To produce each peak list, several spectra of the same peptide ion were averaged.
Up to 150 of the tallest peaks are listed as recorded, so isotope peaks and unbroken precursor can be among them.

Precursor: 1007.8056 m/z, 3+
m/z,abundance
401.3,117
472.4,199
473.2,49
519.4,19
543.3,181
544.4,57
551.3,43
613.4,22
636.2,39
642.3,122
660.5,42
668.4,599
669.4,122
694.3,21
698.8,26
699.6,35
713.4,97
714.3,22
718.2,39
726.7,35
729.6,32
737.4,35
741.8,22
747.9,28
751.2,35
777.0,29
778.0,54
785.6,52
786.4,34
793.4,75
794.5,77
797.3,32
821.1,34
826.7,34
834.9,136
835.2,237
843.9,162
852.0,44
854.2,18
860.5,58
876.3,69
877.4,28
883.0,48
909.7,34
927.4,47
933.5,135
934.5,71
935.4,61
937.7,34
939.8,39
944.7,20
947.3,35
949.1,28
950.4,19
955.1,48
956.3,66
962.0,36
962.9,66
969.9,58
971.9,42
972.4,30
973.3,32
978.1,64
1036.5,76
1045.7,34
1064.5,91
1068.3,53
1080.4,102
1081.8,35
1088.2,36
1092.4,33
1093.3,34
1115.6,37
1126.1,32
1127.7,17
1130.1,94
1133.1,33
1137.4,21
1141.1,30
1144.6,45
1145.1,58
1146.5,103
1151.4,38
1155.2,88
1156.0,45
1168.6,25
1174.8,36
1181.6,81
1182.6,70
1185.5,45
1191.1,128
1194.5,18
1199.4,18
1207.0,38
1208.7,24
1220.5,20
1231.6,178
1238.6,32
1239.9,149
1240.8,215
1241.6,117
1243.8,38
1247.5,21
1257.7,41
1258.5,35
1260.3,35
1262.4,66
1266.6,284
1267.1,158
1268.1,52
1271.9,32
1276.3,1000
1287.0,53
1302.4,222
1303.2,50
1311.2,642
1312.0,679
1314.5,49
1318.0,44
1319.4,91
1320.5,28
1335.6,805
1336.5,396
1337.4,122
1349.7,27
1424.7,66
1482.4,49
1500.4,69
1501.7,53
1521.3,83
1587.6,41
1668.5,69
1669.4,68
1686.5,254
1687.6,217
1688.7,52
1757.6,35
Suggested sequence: FEVEMQWGHIGWSVPSAM(ox)GYAVAAPER (99%)
Modifications: oxidation on M18
Calculated mass: 3020.3949 Da
Explained intensity: 39%
Cleavages seen: 14 of 26
Protein's organism: Schizosaccharomyces pombe
Fragment annotation:
y3	401.3
y4	472.4
y4 isotope	473.2
y5	543.3
y5 isotope	544.4
b5	636.2
y6	642.3
y13²⁺	668.4
y7	713.4
y7 isotope	714.3
b14-H2O²⁺	834.9
b14²⁺	843.9
y9	933.5
y9 isotope	934.5
b7	950.4
b19-H2O²⁺	1064.5
y10	1080.4
b9	1144.6
b20-NH3²⁺ or b20-H2O²⁺	1146.5
b20²⁺	1155.2
b21-H2O²⁺	1181.6
y12	1238.6
b22²⁺	1239.9
b10	1257.7
b10 isotope	1258.5
b23-H2O²⁺	1266.6
b24²⁺	1311.2
y13	1335.6
y13 isotope	1336.5
b13	1587.6

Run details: Species of origin: Schizosaccharomyces pombe. Fragmentation mode: CID. Low-resolution MS/MS; allow 0.5 m/z on fragment masses.